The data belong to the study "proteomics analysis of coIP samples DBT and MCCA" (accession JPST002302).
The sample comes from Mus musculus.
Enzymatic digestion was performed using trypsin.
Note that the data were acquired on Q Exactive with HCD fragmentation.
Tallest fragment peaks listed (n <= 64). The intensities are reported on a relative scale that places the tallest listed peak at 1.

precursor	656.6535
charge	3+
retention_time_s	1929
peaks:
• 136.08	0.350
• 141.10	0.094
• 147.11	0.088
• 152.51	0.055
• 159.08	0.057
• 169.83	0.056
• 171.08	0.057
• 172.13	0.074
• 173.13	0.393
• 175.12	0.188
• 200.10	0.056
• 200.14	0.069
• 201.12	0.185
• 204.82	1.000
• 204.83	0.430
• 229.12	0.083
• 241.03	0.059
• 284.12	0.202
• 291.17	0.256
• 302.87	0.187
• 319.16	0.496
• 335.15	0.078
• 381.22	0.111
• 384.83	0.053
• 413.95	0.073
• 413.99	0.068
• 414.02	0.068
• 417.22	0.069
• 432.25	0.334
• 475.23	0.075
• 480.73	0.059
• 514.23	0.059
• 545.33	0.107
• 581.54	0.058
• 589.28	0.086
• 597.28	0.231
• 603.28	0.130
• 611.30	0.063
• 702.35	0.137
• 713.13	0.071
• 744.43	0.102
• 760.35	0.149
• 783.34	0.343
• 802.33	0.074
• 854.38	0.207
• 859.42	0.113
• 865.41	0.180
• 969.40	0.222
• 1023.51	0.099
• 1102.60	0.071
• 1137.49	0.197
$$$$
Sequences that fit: {"(+42.01)-LYILQASPADAGEYVC(+57.02)R": "85%"}
Mods: acetylation on the N-terminus and carbamidomethylation on C16; Calculated monoisotopic mass: 1966.9459 Da; Matched intensity: 42%; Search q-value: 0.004; Protein match: Basement membrane-specific heparan sulfate proteoglycan core protein (Hspg2, E9PZ16); Protein positions: 2296-2312; Measured neutral mass: 1966.939 Da
Ion assignments: 319.16 [b(2)], 136.08 [imm Y], 783.34 [y(6)], 432.25 [b(3)], 291.17 [a(2)], 597.28 [y(4)], 969.40 [y(8)], 854.38 [y(7)], 284.12 [int. PAD], 1137.49 [y(10)], 175.12 [y(1)], 545.33 [b(4)], 744.43 [b(6)], 335.15 [y(2)], 159.08 [int. AS], 200.10 [int. QA]